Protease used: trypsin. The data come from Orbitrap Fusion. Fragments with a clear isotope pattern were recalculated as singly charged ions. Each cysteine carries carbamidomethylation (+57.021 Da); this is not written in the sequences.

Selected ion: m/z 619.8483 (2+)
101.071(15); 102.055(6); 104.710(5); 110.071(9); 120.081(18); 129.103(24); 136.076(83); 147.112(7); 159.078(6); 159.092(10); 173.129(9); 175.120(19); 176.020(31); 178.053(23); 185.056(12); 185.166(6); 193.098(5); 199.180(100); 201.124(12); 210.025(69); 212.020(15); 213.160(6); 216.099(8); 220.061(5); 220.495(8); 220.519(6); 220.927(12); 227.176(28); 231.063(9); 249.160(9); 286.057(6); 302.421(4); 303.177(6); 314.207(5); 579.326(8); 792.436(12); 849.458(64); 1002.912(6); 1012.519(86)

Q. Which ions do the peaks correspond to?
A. {"136.08": "imm Y", "175.12": "y1", "185.17": "internal VI-28", "199.18": "a2", "213.16": "internal VI", "227.18": "b2", "303.18": "y3", "579.33": "y5", "792.44": "y8", "849.46": "y9", "1012.52": "y10"}

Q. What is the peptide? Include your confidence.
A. LIYGGGVIYGAR
Probability: 99%

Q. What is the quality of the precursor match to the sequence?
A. With a calculated m/z of 619.8482, the error comes to +0.1 ppm.